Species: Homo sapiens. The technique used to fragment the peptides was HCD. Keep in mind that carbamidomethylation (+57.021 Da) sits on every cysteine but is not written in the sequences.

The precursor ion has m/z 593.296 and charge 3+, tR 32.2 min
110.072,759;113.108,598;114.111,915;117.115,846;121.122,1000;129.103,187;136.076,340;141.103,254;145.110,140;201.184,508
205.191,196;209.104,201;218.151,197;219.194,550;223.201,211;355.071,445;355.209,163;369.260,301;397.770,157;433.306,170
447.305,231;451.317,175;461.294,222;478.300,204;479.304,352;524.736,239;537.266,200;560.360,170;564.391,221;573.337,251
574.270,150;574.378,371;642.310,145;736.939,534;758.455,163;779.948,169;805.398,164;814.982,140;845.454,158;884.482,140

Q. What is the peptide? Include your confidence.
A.
* PAHAQHYQDVLYHAK (prob. 99%)

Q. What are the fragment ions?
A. 110.072 [imm. H]; 129.103 [y1-18]; 136.076 [imm. Y]; 141.103 [a2]; 218.151 [y2]; 355.209 [y3]; 524.736 [b9^2]; 537.266 [y13^3]; 574.270 [b10^2]; 642.310 [b6]; 805.398 [y13^2]; 845.454 [y7]